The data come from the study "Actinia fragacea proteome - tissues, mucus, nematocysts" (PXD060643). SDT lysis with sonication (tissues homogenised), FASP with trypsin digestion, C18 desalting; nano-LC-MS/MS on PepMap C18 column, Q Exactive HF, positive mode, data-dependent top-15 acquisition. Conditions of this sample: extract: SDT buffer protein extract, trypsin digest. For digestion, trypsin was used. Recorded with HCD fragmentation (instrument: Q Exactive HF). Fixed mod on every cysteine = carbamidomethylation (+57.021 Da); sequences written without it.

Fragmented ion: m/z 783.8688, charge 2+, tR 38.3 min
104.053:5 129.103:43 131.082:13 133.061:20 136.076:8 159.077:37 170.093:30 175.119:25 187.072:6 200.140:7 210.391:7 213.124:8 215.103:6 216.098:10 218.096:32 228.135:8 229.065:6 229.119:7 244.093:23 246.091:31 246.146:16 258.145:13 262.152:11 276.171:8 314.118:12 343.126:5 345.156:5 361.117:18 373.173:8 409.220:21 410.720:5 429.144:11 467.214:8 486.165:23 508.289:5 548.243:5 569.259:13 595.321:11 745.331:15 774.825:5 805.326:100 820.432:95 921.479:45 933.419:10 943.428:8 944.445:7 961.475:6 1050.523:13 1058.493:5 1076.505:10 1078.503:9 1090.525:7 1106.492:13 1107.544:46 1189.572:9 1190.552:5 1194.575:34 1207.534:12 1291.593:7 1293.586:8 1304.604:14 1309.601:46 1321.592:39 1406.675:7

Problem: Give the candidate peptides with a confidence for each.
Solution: NMDVERPTYTNLN, probability 99%

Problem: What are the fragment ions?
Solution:
m/z 133.06: y1
m/z 246.15: y2
m/z 1107.54: y9
m/z 246.09: b2
m/z 361.12: b3
m/z 745.33: b6
m/z 373.17: b6^2
m/z 943.43: b8
m/z 1106.49: b9
m/z 1207.53: b10
m/z 1321.59: b11
m/z 228.14: y2-H2O
m/z 229.12: y2-NH3
m/z 961.48: y8-NH3
m/z 1090.53: y9-NH3
m/z 1189.57: y10-NH3
m/z 1304.60: y11-NH3
m/z 229.07: b2-NH3
m/z 218.10: a2
m/z 1078.50: a9
m/z 1293.59: a11
m/z 104.05: imm(M)
m/z 136.08: imm(Y)

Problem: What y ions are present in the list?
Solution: y1, y2 and y9.

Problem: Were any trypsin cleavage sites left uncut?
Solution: No.

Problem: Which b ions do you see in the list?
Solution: b2, b3, b6, b8, b9, b10 and b11.